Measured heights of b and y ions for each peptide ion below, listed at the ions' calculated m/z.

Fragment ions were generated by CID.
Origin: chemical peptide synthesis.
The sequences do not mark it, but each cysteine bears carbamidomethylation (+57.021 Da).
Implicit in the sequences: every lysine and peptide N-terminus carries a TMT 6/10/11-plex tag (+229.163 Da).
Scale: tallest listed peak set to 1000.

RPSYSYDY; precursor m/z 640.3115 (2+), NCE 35
297.108, 20 [y2]
367.213, 10 [b4(2+)]
386.271, 40 [b1]
410.729, 30 [b5(2+)]
492.261, 80 [b6(2+)]
549.775, 1000 [b7(2+)]
733.419, 10 [b4]
820.451, 10 [b5]
894.352, 20 [y7]
983.515, 20 [b6]
1098.542, 20 [b7]

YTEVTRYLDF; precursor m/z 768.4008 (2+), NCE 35
393.234, 30 [b1]
490.274, 60 [b6(2+)]
494.281, 10 [b2]
571.806, 30 [b7(2+)]
572.288, 10 [y9(2+)]
623.324, 60 [b3]
628.348, 100 [b8(2+)]
685.861, 1000 [b9(2+)]
713.362, 20 [y5]
722.392, 60 [b4]
814.409, 20 [y6]
823.440, 20 [b5]
913.478, 40 [y7]
1042.520, 20 [y8]
1143.568, 50 [y9]

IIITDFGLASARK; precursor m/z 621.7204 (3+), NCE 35
343.254, 120 [b1]
376.276, 60 [y1]
456.338, 90 [b2]
532.377, 20 [y2]
539.832, 1000 [y8(2+)]
569.422, 60 [b3]
597.346, 40 [y9(2+)]
603.414, 20 [y3]
647.869, 90 [y10(2+)]
670.470, 30 [b4]
690.446, 20 [y4]
704.411, 190 [y11(2+)]
744.443, 100 [b12(2+)]
760.954, 270 [y12(2+)]
761.483, 280 [y5]
785.497, 480 [b5]
931.589, 20 [y7]
932.565, 20 [b6]
989.587, 90 [b7]
1078.657, 10 [y8]
1102.671, 20 [b8]
1294.732, 10 [y10]

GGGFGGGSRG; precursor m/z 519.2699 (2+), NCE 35
232.140, 10 [y2]
287.192, 60 [b1]
319.172, 20 [y3]
344.213, 60 [b2]
347.667, 10 [y8(2+)]
376.194, 30 [y4]
401.235, 150 [b3]
433.215, 90 [y5]
481.754, 1000 [b9(2+)]
490.237, 630 [y6]
548.303, 260 [b4]
605.324, 260 [b5]
637.305, 60 [y7]
662.346, 220 [b6]
694.327, 60 [y8]
719.367, 330 [b7]
751.348, 130 [y9]
806.399, 270 [b8]

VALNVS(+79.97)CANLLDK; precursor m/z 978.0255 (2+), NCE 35
329.239, 180 [b1]
376.276, 1000 [y1]
400.276, 250 [b2]
491.303, 210 [y2]
513.360, 330 [b3]
531.794, 20 [y7(2+)]
604.387, 170 [y3]
615.294, 30 [y8(2+)]
627.403, 400 [b4]
664.828, 10 [y9(2+)]
717.471, 160 [y4]
721.849, 20 [y10(2+)]
726.471, 360 [b5]
778.391, 80 [y11(2+)]
813.910, 60 [y12(2+)]
831.514, 230 [y5]
893.469, 90 [b6]
902.551, 200 [y6]
1053.500, 20 [b7]
1062.582, 490 [y7]
1124.537, 70 [b8]
1229.580, 160 [y8]
1238.580, 50 [b9]
1328.648, 60 [y9]
1351.664, 80 [b10]
1442.691, 70 [y10]
1464.748, 110 [b11]
1555.775, 60 [y11]
1579.775, 300 [b12]
1626.812, 70 [y12]

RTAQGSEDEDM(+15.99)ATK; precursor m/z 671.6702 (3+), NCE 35
376.276, 97 [y1]
386.271, 32 [b1]
477.323, 355 [y2]
480.259, 97 [b7(2+)]
527.750, 32 [y7(2+)]
537.773, 709 [b8(2+)]
548.361, 194 [y3]
558.356, 65 [b3]
602.294, 161 [b9(2+)]
635.787, 1000 [y9(2+)]
659.807, 709 [b10(2+)]
664.298, 32 [y10(2+)]
695.396, 97 [y4]
733.325, 97 [b11(2+)]
768.844, 65 [b12(2+)]
810.423, 97 [y5]
819.367, 32 [b13(2+)]
830.468, 32 [b6]
939.465, 97 [y6]

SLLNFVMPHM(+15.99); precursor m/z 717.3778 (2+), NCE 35
303.112, 90 [y2]
400.165, 350 [y3]
430.286, 20 [b2]
531.205, 50 [y4]
543.370, 30 [b3]
630.274, 10 [y5]
634.855, 190 [b9(2+)]
657.413, 60 [b4]
777.342, 10 [y6]
804.482, 120 [b5]
891.385, 10 [y7]
903.550, 400 [b6]
1034.591, 1000 [b7]
1131.643, 10 [b8]
1268.702, 20 [b9]

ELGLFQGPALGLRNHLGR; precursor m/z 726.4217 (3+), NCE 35
345.224, 62 [y3]
359.213, 250 [b1]
376.717, 312 [y6(2+)]
461.770, 62 [y8(2+)]
472.297, 125 [b2]
482.283, 500 [y4]
529.318, 250 [b3]
553.831, 62 [y10(2+)]
596.326, 250 [y5]
602.357, 188 [y11(2+)]
630.868, 188 [y12(2+)]
642.402, 625 [b4]
694.897, 625 [y13(2+)]
768.431, 250 [y14(2+)]
789.471, 375 [b5]
791.469, 188 [b13(2+)]
824.973, 375 [y15(2+)]
848.491, 438 [b14(2+)]
853.484, 688 [y16(2+)]
910.026, 1000 [y17(2+)]
917.020, 312 [b15(2+)]
917.529, 688 [b6]
973.562, 188 [b16(2+)]
974.551, 625 [b7]
1002.073, 562 [b17(2+)]
1106.654, 62 [y10]
1142.641, 125 [b9]